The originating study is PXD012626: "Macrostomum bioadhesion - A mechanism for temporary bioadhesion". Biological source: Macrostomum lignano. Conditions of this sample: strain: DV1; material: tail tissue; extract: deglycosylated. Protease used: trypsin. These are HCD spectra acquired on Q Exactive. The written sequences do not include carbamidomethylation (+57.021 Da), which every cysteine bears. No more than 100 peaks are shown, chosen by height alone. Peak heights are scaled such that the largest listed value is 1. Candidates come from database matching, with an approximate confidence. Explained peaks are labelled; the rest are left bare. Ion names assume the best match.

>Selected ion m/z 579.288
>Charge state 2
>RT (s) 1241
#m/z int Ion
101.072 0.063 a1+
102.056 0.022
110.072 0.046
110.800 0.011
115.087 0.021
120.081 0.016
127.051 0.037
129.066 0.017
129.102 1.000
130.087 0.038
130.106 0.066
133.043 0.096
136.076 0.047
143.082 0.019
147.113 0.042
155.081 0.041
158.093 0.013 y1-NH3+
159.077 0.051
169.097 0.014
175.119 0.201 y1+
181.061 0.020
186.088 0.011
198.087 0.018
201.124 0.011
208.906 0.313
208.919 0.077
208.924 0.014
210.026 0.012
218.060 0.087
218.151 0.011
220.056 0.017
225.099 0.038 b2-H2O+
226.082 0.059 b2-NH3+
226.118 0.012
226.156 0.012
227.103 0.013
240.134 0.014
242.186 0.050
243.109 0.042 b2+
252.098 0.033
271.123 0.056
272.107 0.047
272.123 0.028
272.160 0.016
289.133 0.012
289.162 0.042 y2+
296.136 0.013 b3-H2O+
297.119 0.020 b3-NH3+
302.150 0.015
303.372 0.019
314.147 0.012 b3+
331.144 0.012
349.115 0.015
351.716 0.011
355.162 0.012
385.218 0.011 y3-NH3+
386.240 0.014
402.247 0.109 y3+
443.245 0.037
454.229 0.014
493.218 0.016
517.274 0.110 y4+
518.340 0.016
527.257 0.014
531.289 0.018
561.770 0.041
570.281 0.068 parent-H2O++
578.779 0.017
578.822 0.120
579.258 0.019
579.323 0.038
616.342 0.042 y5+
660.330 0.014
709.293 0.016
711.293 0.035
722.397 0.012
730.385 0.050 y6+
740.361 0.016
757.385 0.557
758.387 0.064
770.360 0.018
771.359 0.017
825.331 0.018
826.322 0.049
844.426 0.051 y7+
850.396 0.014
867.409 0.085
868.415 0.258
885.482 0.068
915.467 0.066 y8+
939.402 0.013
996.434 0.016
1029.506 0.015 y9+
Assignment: QNANNVDLNR (secure)
Molecular formula: C45H76N18O18
Theoretical neutral mass: 1156.5585 Da
Matched intensity: 20%
Cleavages seen: 9 of 9
Precursor neutral mass: 1156.561 Da
Order not fixed by the main ion series: none